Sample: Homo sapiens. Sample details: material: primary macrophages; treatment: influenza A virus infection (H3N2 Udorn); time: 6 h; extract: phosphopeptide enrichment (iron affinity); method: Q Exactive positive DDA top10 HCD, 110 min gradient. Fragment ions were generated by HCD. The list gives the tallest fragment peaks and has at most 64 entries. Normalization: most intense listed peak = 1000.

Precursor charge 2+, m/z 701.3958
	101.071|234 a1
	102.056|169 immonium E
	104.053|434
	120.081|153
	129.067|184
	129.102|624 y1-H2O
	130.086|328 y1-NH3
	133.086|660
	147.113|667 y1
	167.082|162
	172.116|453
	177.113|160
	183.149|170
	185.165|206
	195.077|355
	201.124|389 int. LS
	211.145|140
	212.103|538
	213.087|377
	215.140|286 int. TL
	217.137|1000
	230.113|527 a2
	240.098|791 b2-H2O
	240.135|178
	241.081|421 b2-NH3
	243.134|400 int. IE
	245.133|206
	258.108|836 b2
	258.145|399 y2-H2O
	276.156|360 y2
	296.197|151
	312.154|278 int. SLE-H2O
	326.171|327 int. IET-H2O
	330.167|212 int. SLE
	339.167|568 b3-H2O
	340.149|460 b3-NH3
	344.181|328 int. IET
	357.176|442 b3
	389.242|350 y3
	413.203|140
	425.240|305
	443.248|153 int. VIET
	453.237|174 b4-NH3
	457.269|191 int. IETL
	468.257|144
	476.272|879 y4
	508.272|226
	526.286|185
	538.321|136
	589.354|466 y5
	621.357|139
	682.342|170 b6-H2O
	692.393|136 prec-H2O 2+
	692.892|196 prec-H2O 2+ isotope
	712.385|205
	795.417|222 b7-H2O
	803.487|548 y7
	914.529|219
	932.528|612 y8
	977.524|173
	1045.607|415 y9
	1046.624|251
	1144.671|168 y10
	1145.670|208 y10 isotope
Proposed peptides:
1. QEVIETLLSLEK | 0.99
Calculated mass: 1400.7763 Da
Intensity explained: 65%
Bonds covered: 9 of 11
Species: Homo sapiens
Precursor neutral mass: 1400.777 Da
Residues whose order the peaks leave open: Q1-E2, T6-L7